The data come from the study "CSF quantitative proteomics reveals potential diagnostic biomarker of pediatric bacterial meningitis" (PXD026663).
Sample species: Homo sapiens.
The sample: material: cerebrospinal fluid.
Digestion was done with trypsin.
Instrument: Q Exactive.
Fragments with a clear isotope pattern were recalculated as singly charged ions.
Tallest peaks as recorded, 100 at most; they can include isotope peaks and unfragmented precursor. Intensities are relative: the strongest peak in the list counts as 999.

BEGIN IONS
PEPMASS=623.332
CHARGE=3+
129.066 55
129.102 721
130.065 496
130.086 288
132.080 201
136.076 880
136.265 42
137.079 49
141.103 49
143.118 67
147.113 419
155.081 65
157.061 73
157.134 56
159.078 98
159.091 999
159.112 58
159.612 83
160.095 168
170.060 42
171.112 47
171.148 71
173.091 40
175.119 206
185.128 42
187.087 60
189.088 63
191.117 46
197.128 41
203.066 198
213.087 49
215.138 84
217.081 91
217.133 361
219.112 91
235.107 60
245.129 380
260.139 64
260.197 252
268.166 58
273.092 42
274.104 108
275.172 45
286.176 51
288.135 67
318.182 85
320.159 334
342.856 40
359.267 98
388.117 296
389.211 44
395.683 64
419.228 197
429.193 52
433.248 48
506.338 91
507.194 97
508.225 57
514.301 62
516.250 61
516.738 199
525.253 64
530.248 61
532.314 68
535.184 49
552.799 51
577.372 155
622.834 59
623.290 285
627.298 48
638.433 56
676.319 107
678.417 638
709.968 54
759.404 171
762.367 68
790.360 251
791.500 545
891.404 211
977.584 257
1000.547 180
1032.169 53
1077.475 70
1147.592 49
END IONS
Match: YGRNQGNTWLTAFVLK, probability 99%
Monoisotopic mass: 1866.9741 Da | Explained intensity: 59% | Bond coverage: 10 of 15
Annotated peaks:
147.113 → y1
260.197 → y2
359.267 → y3
506.338 → y4
577.372 → y5
678.417 → y6
791.500 → y7
977.584 → y8
676.319 → b6
790.360 → b7
395.683 → b7++
891.404 → b8
1077.475 → b9
129.102 → y1-H2O
130.086 → y1-NH3
530.248 → b9-H2O++
762.367 → a7
155.081 → internal TA-H2O
173.091 → internal TA
191.117 → internal AF-CO
197.128 → internal LT-H2O
215.138 → internal LT
219.112 → internal AF
260.139 → internal TW-CO
268.166 → internal LTA-H2O
286.176 → internal LTA
288.135 → internal TW
318.182 → internal AFV
320.159 → internal TAF
419.228 → internal TAFV
433.248 → internal LTAF
136.076 → Y immonium
159.091 → W immonium
137.079 → Y immonium isotope
160.095 → W immonium isotope